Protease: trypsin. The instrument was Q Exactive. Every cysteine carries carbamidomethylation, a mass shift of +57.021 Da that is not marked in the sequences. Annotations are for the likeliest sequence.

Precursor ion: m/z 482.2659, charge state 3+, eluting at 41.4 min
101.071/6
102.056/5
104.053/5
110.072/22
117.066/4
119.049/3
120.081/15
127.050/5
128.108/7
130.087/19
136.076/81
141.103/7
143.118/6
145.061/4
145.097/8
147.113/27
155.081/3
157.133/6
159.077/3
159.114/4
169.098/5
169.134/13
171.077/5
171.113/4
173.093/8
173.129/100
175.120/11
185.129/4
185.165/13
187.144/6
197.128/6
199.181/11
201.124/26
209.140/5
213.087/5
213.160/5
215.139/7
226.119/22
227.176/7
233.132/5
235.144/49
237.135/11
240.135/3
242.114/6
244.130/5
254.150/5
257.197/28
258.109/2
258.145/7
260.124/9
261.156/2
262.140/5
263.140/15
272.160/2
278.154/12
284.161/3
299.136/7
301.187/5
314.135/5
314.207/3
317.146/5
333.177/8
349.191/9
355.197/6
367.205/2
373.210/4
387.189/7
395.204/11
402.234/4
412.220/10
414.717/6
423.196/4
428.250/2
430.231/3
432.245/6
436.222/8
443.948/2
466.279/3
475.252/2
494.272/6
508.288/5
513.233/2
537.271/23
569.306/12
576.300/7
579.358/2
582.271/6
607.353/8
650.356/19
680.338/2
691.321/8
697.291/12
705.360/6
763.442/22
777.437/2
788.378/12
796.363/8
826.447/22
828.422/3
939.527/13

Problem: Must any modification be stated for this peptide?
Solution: No modification to report.

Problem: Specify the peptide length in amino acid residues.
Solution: Its length is 14 residues.

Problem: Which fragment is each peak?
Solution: 110.072 is H immonium | 117.066 is a2 | 127.050 is b2-H2O | 130.087 is y1-NH3 | 136.076 is Y immonium | 145.061 is b2 | 147.113 is y1 | 226.119 is b3-H2O | 240.135 is internal GTV-H2O | 244.130 is b3 | 254.150 is internal LGT-H2O | 258.145 is internal GTV | 262.140 is y2 | 272.160 is internal LGT | 333.177 is y3 | 395.204 is internal GTVH | 423.196 is internal HVAD | 432.245 is y4 | 569.306 is y5 | 650.356 is y6-H2O | 826.447 is y8 | 939.527 is y9

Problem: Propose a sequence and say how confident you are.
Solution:
- GSVYVLGTVHVADK - 0.99
Apparently also in the isolation window: TASGIIIPDTAQEK (3+, m/z 481.93): 173.093 is b2 | 260.124 is b3 | 317.146 is b4 | 430.231 is b5 | 475.252 is y4 | 576.300 is y5 | 691.321 is y6 | 788.378 is y7